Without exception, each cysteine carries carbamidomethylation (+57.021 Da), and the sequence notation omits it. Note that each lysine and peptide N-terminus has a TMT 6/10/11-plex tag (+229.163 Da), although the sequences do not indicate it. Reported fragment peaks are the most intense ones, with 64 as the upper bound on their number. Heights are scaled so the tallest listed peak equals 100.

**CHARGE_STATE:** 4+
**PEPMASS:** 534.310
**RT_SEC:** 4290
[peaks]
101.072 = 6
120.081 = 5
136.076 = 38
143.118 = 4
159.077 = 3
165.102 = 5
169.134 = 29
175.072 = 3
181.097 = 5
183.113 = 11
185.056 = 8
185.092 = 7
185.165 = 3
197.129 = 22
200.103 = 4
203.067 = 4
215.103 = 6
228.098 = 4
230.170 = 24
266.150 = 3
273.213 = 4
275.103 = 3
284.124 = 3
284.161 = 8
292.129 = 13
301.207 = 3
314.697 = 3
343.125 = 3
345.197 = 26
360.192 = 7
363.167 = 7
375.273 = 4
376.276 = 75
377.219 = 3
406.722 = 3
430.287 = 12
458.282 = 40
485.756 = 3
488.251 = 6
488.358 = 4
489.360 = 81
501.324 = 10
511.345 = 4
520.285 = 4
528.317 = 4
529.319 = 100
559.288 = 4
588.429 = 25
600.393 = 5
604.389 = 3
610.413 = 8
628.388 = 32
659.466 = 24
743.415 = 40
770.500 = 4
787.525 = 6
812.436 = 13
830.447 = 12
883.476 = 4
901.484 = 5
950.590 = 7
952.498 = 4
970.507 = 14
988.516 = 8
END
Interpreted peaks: [(376.276, "y_1"), (489.360, "y_2"), (588.429, "y_3"), (659.466, "y_4"), (787.525, "y_5"), (950.590, "y_6"), (345.197, "b_1"), (458.282, "b_2"), (529.319, "b_3"), (628.388, "b_4"), (743.415, "b_5"), (830.447, "b_6"), (901.484, "b_7"), (988.516, "b_8"), (770.500, "y_5-NH3"), (812.436, "b_6-H2O"), (883.476, "b_7-H2O"), (970.507, "b_8-H2O"), (430.287, "a_2"), (501.324, "a_3"), (600.393, "a_4"), (159.077, "internal SA"), (169.134, "internal PV-CO"), (175.072, "internal DS-CO"), (185.056, "internal DS-H2O"), (185.092, "internal SP"), (197.129, "internal PV"), (200.103, "internal QA"), (203.067, "internal DS"), (215.103, "internal VD"), (266.150, "internal SPV-H2O"), (284.161, "internal SPV"), (292.129, "internal YQ"), (360.192, "internal PVY"), (363.167, "internal YQA"), (488.251, "internal PVYQ"), (559.288, "internal PVYQA"), (101.072, "immonium Q"), (136.076, "immonium Y"), (230.170, "tag ion")]
Top hit: DLAVDSASPVYQAVIK
Est. probability: 99%
Runners-up: none found
Mods: only the fixed ones
Explained intensity: 88%
Backbone bonds with an ion: 14 of 15
Protein match: LIM domain-binding protein 3 (Ldb3, Q9JKS4)
Position in protein: 233-248
Taxon: Mus musculus
Measured neutral mass: 2133.211 Da
Order not fixed by the main ion series: P9-V10

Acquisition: Species: Mus musculus. Protein digestion was performed with trypsin. Run on Q Exactive HF.